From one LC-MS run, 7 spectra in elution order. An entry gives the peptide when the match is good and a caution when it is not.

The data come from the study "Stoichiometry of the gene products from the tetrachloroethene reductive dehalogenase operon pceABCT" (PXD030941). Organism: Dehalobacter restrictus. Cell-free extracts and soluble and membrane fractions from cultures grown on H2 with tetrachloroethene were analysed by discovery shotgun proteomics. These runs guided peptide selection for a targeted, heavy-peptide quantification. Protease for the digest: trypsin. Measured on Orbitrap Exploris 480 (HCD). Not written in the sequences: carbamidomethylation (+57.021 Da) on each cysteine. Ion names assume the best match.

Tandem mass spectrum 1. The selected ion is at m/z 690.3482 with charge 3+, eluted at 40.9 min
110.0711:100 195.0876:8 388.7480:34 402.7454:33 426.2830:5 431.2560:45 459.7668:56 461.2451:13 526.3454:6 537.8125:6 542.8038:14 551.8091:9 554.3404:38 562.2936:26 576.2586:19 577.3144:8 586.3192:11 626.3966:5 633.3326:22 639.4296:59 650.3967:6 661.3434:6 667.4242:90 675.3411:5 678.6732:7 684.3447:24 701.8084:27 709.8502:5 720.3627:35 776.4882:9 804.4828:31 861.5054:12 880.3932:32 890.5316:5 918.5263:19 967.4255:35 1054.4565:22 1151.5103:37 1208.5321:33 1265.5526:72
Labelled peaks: no assignments
Leading candidate: none found

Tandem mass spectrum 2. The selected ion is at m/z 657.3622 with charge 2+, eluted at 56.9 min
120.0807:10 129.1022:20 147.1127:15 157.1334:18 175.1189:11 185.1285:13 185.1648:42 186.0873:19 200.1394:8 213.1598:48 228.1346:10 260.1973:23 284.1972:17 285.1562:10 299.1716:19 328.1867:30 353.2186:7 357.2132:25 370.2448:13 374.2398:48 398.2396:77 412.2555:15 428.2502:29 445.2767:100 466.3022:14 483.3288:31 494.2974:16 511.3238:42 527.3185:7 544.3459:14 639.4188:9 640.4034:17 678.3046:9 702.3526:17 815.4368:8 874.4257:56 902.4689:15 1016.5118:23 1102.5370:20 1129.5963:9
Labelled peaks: y1 175.1189, y6 702.3526, y7 815.4368, y8 902.4689, y9 1016.5118, y10 1129.5963, b2 185.1285, b4 412.2555, a2 157.1334
Leading candidate: AIINSINLENGR [fairly confident, 90%]
Matched intensity: 14%; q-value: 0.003; Residues the ladder does not order: A1-I2, N7-G11

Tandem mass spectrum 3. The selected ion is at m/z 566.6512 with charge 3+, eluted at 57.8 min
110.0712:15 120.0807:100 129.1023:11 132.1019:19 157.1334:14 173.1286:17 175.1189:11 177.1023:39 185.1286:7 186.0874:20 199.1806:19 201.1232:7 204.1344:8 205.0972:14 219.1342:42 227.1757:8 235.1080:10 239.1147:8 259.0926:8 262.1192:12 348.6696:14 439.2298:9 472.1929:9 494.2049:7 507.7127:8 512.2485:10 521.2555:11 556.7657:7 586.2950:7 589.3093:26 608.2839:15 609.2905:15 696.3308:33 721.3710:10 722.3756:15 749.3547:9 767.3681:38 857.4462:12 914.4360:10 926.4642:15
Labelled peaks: no assignments
Leading candidate: no reliable match

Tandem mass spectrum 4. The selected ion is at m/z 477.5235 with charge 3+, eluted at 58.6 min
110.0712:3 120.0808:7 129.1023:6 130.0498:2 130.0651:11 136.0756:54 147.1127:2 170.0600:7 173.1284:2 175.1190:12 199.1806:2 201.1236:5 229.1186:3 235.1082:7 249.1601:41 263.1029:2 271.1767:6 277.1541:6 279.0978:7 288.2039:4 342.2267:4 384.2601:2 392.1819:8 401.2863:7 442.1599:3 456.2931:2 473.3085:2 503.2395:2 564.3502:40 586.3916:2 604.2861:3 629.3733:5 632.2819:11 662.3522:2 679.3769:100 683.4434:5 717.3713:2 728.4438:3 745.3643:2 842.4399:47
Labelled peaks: no assignments
Leading candidate: no reliable match

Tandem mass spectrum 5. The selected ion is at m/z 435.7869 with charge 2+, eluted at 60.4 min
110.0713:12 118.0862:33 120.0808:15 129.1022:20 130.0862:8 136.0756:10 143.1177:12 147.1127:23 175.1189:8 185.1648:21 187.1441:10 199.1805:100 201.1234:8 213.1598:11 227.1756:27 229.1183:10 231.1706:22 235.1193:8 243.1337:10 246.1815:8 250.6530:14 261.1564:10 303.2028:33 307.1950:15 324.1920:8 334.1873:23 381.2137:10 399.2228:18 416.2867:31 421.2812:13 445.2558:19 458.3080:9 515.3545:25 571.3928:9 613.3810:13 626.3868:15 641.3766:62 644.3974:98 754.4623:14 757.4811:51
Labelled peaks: y1 147.1127, y2 246.1815, y3 303.2028, y4 416.2867, y5 515.3545, y6 644.3974, y7 757.4811, b2 227.1756, y1-H2O 129.1022, y1-NH3 130.0862, y6-H2O 626.3868, a2 199.1805, int. VL-CO 185.1648, int. EV-CO 201.1234, int. VL 213.1598, int. EV 229.1183, int. LE 243.1337, int. EVLG 399.2228
Leading candidate: LLEVLGVK [confident, 99%]
Matched intensity: 60%; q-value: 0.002; Residues the ladder does not order: none

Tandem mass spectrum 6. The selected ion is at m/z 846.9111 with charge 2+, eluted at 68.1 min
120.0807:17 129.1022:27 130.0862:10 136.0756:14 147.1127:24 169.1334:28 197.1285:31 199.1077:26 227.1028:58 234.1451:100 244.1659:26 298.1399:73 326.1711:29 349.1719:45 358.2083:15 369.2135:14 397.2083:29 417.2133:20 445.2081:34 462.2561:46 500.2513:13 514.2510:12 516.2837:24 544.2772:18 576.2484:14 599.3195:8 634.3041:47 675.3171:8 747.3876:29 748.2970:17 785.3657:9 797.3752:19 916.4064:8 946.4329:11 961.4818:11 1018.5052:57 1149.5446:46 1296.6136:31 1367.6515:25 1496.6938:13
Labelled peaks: no assignments
Leading candidate: no reliable match
Some peaks fit a peptide that may have been co-isolated: VPEAFMGDVIGDLNSK [z=2] - y1 147.1127, b2 197.1285, y2 234.1451, b3 326.1711, b4 397.2083, b5 544.2772, b6 675.3171, b9 946.4329

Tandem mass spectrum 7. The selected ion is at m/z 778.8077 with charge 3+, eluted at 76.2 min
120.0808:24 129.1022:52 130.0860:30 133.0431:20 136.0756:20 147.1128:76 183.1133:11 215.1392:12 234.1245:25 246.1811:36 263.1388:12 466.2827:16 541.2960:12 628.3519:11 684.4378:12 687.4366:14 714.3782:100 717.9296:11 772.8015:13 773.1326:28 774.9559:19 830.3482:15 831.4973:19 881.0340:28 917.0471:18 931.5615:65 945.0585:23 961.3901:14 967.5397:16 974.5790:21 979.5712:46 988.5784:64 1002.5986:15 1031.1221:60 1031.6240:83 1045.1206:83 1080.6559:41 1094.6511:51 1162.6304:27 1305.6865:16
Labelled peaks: no assignments
Leading candidate: unassigned